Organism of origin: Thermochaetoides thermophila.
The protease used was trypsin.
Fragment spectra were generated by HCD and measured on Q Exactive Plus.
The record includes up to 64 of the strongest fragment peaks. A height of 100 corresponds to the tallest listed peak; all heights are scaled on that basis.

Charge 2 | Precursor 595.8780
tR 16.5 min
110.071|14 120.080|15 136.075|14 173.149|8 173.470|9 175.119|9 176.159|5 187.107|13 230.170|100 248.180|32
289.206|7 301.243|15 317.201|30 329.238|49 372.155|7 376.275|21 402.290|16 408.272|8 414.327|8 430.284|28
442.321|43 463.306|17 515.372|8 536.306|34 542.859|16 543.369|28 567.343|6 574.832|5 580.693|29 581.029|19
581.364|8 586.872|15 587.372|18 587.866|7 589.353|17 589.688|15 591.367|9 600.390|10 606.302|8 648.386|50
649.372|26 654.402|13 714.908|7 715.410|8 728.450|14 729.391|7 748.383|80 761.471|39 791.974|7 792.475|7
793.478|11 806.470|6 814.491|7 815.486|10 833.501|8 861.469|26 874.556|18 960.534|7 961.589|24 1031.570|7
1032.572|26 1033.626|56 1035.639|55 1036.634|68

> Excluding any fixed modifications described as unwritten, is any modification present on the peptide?
Yes, the peptide bears a TMT 6/10/11-plex tag on the N-terminus and a TMT 6/10/11-plex tag on K7.

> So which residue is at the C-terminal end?
It is lysine (K).

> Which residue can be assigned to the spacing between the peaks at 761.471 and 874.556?
Gap: 113.085 | Match: leucine or isoleucine (L/I) | Residue mass: 113.084

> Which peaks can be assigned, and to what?
- cleaved tag, 230.170
- y4, 648.386
- y5, 761.471
- b1, 317.201
- b3, 543.369
- b2, 430.284
- y1, 376.275
- precursor-H2O²⁺ isotope, 587.372
- y6, 874.556
- y2, 463.306
- a2, 402.290
- precursor-H2O²⁺, 586.872
- b5, 728.450
- b6, 815.486
- b4, 600.390
- y3, 591.367
- a3, 515.372
- a1, 289.206

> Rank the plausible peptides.
(tmt)-SILGQSK(tmt)
Reliability: 99%

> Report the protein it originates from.
Uncharacterized protein (CTHT_0067230, G0SGQ9, Chaetomium thermophilum), residues 233 to 239.

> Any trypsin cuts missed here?
None present.

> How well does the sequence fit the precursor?
Referenced to the computed m/z of 595.8791, the error is -1.8 ppm.

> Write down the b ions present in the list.
b1, b2, b3, b4, b5 and b6.